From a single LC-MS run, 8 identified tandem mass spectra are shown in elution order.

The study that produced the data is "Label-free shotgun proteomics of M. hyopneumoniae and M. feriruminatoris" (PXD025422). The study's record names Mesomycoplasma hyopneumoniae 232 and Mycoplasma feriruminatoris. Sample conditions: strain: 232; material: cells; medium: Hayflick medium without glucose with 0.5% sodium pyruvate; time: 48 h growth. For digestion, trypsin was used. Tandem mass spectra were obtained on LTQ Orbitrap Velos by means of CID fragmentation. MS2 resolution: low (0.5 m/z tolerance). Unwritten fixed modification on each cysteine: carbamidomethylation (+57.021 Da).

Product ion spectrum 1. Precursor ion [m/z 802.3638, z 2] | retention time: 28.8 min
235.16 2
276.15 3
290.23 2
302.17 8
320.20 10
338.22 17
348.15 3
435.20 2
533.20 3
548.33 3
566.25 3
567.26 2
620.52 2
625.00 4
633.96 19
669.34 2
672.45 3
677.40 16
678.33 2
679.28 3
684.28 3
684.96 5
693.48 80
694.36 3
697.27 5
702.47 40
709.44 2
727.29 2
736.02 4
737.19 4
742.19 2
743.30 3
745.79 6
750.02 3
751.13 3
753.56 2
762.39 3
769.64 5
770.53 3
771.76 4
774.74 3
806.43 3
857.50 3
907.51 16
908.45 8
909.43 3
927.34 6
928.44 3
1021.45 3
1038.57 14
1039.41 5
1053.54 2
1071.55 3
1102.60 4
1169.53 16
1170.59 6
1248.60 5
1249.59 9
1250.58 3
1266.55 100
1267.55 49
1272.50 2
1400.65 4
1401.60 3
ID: LSHPMMTEGSSNQGK (very high)
Cleavages seen: 11 of 14
Peak identities:
235.16 2 ?
276.15 3 ?
290.23 2 ?
302.17 8 ?
320.20 10 b3-H2O
338.22 17 b3
348.15 3 ?
435.20 2 b4
533.20 3 y5
548.33 3 b5-H2O
566.25 3 b5
567.26 2 ?
620.52 2 y6
625.00 4 ?
633.96 19 y12(2+)
669.34 2 a6
672.45 3 ?
677.40 16 y7
678.33 2 y7 isotope
679.28 3 b6-H2O
684.28 3 ?
684.96 5 ?
693.48 80 y13-H2O(2+)
694.36 3 ?
697.27 5 b6
702.47 40 y13(2+)
709.44 2 ?
727.29 2 ?
736.02 4 ?
737.19 4 ?
742.19 2 ?
743.30 3 ?
745.79 6 ?
750.02 3 ?
751.13 3 ?
753.56 2 ?
762.39 3 ?
769.64 5 ?
770.53 3 ?
771.76 4 ?
774.74 3 ?
806.43 3 y8
857.50 3 ?
907.51 16 y9
908.45 8 y9 isotope
909.43 3 ?
927.34 6 b8
928.44 3 b8 isotope
1021.45 3 y10-NH3
1038.57 14 y10
1039.41 5 y10 isotope
1053.54 2 b10-H2O
1071.55 3 b10
1102.60 4 ?
1169.53 16 y11
1170.59 6 y11 isotope
1248.60 5 y12-H2O
1249.59 9 y12-NH3
1250.58 3 y12-NH3 isotope
1266.55 100 y12
1267.55 49 y12 isotope
1272.50 2 b12
1400.65 4 b13
1401.60 3 b13 isotope

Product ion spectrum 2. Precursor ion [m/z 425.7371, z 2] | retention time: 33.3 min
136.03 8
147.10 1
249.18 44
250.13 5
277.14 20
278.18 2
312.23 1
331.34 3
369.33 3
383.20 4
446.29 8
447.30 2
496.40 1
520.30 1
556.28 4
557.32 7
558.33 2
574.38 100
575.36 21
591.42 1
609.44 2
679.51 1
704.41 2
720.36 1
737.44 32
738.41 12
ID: IYQDAIK (very high)
Cleavages seen: 6 of 6
Peak identities:
136.03 8 Y immonium
147.10 1 ?
249.18 44 a2
250.13 5 ?
277.14 20 b2
278.18 2 ?
312.23 1 ?
331.34 3 y3
369.33 3 y6(2+)
383.20 4 ?
446.29 8 y4
447.30 2 y4 isotope
496.40 1 ?
520.30 1 b4
556.28 4 y5-H2O
557.32 7 y5-NH3
558.33 2 y5-NH3 isotope
574.38 100 y5
575.36 21 y5 isotope
591.42 1 b5
609.44 2 ?
679.51 1 ?
704.41 2 b6
720.36 1 ?
737.44 32 y6
738.41 12 y6 isotope

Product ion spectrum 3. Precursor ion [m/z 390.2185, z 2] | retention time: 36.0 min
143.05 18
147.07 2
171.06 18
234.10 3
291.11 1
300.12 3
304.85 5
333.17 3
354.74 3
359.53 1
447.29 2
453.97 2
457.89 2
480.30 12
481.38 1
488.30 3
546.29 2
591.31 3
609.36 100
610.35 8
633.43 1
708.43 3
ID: AVEFVSK (very high)
Cleavages seen: 6 of 6
Peak identities:
143.05 18 a2
147.07 2 y1
171.06 18 b2
234.10 3 y2
291.11 1 ?
300.12 3 b3
304.85 5 ?
333.17 3 y3
354.74 3 y6(2+)
359.53 1 ?
447.29 2 b4
453.97 2 ?
457.89 2 ?
480.30 12 y4
481.38 1 y4 isotope
488.30 3 ?
546.29 2 b5
591.31 3 y5-H2O
609.36 100 y5
610.35 8 y5 isotope
633.43 1 ?
708.43 3 y6

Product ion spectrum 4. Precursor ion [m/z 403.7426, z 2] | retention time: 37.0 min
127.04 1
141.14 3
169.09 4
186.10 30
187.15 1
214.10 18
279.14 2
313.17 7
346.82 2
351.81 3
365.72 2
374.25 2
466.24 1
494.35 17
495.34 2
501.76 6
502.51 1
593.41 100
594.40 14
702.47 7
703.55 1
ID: NVVIYAK (very high)
Cleavages seen: 2 of 6
Peak identities:
127.04 1 ?
141.14 3 ?
169.09 4 ?
186.10 30 a2
187.15 1 ?
214.10 18 b2
279.14 2 ?
313.17 7 b3
346.82 2 ?
351.81 3 ?
365.72 2 ?
374.25 2 ?
466.24 1 ?
494.35 17 y4
495.34 2 y4 isotope
501.76 6 ?
502.51 1 ?
593.41 100 y5
594.40 14 y5 isotope
702.47 7 ?
703.55 1 ?

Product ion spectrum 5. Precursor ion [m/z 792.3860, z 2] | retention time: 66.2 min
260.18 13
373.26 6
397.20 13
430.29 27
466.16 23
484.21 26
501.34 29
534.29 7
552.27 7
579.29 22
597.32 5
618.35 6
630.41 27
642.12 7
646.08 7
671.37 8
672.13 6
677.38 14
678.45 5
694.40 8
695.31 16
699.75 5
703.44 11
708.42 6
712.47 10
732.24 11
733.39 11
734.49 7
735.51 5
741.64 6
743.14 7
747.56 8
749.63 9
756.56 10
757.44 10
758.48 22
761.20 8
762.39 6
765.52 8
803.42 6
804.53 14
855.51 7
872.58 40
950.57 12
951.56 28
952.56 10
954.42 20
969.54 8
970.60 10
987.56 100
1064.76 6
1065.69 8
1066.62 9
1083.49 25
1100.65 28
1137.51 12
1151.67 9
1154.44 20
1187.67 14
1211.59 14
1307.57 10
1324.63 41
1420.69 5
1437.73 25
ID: [Gln->pyro-Glu]-QGNNSLDNQEAGLLK (very high)
Cleavages seen: 12 of 14
Peak identities:
260.18 13 y2
373.26 6 y3
397.20 13 b4
430.29 27 y4
466.16 23 b5-H2O
484.21 26 b5
501.34 29 y5
534.29 7 ?
552.27 7 ?
579.29 22 b6-H2O
597.32 5 b6
618.35 6 ?
630.41 27 y6
642.12 7 ?
646.08 7 ?
671.37 8 ?
672.13 6 ?
677.38 14 ?
678.45 5 ?
694.40 8 b7-H2O
695.31 16 b7-NH3
699.75 5 ?
703.44 11 ?
708.42 6 y13(2+)
712.47 10 b7
732.24 11 ?
733.39 11 ?
734.49 7 ?
735.51 5 ?
741.64 6 ?
743.14 7 ?
747.56 8 ?
749.63 9 ?
756.56 10 ?
757.44 10 ?
758.48 22 y7
761.20 8 ?
762.39 6 ?
765.52 8 ?
803.42 6 ?
804.53 14 ?
855.51 7 y8-NH3
872.58 40 y8
950.57 12 ?
951.56 28 ?
952.56 10 ?
954.42 20 b9
969.54 8 y9-H2O
970.60 10 y9-NH3
987.56 100 y9
1064.76 6 ?
1065.69 8 ?
1066.62 9 ?
1083.49 25 b10
1100.65 28 y10
1137.51 12 b11-NH3
1151.67 9 ?
1154.44 20 b11
1187.67 14 y11
1211.59 14 b12
1307.57 10 b13-NH3
1324.63 41 b13
1420.69 5 b14-NH3
1437.73 25 b14

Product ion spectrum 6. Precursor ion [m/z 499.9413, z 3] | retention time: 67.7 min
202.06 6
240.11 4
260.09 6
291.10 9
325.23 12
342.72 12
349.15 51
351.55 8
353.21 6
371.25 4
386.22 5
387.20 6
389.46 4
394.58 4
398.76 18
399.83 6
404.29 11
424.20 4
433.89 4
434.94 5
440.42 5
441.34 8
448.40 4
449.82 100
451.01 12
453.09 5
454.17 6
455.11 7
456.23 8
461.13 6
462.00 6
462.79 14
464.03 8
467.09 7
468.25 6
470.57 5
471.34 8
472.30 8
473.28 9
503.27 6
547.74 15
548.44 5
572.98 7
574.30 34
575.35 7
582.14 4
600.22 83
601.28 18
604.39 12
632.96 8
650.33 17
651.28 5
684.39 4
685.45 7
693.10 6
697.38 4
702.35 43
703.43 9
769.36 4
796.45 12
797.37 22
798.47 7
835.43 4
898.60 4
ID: HSFEVPVQAVIGSK (very high)
Cleavages seen: 8 of 13
Peak identities:
202.06 6 ?
240.11 4 ?
260.09 6 ?
291.10 9 y3
325.23 12 ?
342.72 12 y7-H2O(2+)
349.15 51 b6(2+)
351.55 8 ?
353.21 6 ?
371.25 4 ?
386.22 5 y4-H2O
387.20 6 y4-NH3
389.46 4 ?
394.58 4 ?
398.76 18 b7(2+)
399.83 6 ?
404.29 11 y4
424.20 4 ?
433.89 4 ?
434.94 5 ?
440.42 5 ?
441.34 8 ?
448.40 4 ?
449.82 100 y9(2+)
451.01 12 ?
453.09 5 ?
454.17 6 ?
455.11 7 ?
456.23 8 ?
461.13 6 ?
462.00 6 ?
462.79 14 b8(2+)
464.03 8 ?
467.09 7 ?
468.25 6 ?
470.57 5 ?
471.34 8 ?
472.30 8 ?
473.28 9 ?
503.27 6 y5
547.74 15 b10(2+)
548.44 5 ?
572.98 7 ?
574.30 34 y6
575.35 7 y6 isotope
582.14 4 ?
600.22 83 b5
601.28 18 b5 isotope
604.39 12 b11(2+)
632.96 8 b12(2+)
650.33 17 ?
651.28 5 ?
684.39 4 y7-H2O
685.45 7 ?
693.10 6 ?
697.38 4 b6
702.35 43 y7
703.43 9 y7 isotope
769.36 4 ?
796.45 12 b7
797.37 22 ?
798.47 7 ?
835.43 4 ?
898.60 4 y9

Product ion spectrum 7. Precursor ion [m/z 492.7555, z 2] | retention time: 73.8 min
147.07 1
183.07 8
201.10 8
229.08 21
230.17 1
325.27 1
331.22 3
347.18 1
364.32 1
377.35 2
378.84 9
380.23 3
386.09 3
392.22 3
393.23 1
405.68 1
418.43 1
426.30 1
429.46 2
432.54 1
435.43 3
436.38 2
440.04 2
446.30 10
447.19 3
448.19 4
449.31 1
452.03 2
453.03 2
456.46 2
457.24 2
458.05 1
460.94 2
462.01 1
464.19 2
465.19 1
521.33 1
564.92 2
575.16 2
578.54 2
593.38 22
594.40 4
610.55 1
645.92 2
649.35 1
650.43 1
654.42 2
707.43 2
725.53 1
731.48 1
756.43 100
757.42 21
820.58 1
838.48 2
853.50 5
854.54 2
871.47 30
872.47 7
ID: IDYFDAIK (very high)
Cleavages seen: 6 of 7
Peak identities:
147.07 1 ?
183.07 8 ?
201.10 8 a2
229.08 21 b2
230.17 1 ?
325.27 1 ?
331.22 3 y3
347.18 1 ?
364.32 1 ?
377.35 2 ?
378.84 9 y6(2+)
380.23 3 ?
386.09 3 ?
392.22 3 b3
393.23 1 ?
405.68 1 ?
418.43 1 ?
426.30 1 ?
429.46 2 ?
432.54 1 ?
435.43 3 ?
436.38 2 ?
440.04 2 ?
446.30 10 y4
447.19 3 y4 isotope
448.19 4 ?
449.31 1 ?
452.03 2 ?
453.03 2 ?
456.46 2 ?
457.24 2 ?
458.05 1 ?
460.94 2 ?
462.01 1 ?
464.19 2 ?
465.19 1 ?
521.33 1 ?
564.92 2 ?
575.16 2 ?
578.54 2 ?
593.38 22 y5
594.40 4 y5 isotope
610.55 1 ?
645.92 2 ?
649.35 1 ?
650.43 1 ?
654.42 2 b5
707.43 2 ?
725.53 1 ?
731.48 1 ?
756.43 100 y6
757.42 21 y6 isotope
820.58 1 ?
838.48 2 b7
853.50 5 y7-H2O
854.54 2 y7-H2O isotope
871.47 30 y7
872.47 7 y7 isotope

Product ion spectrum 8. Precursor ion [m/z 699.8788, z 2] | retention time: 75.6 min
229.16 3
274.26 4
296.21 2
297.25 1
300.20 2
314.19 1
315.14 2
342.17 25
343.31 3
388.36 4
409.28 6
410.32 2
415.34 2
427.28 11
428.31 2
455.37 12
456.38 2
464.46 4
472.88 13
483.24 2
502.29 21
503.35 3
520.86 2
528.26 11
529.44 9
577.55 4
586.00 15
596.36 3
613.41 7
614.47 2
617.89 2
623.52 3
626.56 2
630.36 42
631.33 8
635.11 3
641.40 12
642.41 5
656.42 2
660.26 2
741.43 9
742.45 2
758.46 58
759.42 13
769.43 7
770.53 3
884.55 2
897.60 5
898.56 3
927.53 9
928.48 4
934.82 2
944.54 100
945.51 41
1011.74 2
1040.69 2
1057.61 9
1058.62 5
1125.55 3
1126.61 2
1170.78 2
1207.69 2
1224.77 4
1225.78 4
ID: IDLIWQQNNVR (very high)
Cleavages seen: 9 of 10
Peak identities:
229.16 3 b2
274.26 4 y2
296.21 2 ?
297.25 1 ?
300.20 2 ?
314.19 1 ?
315.14 2 ?
342.17 25 b3
343.31 3 ?
388.36 4 y3
409.28 6 ?
410.32 2 ?
415.34 2 ?
427.28 11 a4
428.31 2 ?
455.37 12 b4
456.38 2 b4 isotope
464.46 4 ?
472.88 13 y7(2+)
483.24 2 ?
502.29 21 y4
503.35 3 y4 isotope
520.86 2 ?
528.26 11 ?
529.44 9 ?
577.55 4 ?
586.00 15 y9(2+)
596.36 3 ?
613.41 7 ?
614.47 2 ?
617.89 2 ?
623.52 3 b5-H2O
626.56 2 ?
630.36 42 y5
631.33 8 y5 isotope
635.11 3 ?
641.40 12 b5
642.41 5 b5 isotope
656.42 2 ?
660.26 2 ?
741.43 9 y6-NH3
742.45 2 y6-NH3 isotope
758.46 58 y6
759.42 13 y6 isotope
769.43 7 b6
770.53 3 b6 isotope
884.55 2 ?
897.60 5 b7
898.56 3 b7 isotope
927.53 9 y7-NH3
928.48 4 y7-NH3 isotope
934.82 2 ?
944.54 100 y7
945.51 41 y7 isotope
1011.74 2 ?
1040.69 2 ?
1057.61 9 y8
1058.62 5 y8 isotope
1125.55 3 b9
1126.61 2 b9 isotope
1170.78 2 ?
1207.69 2 b10-NH3
1224.77 4 b10
1225.78 4 ?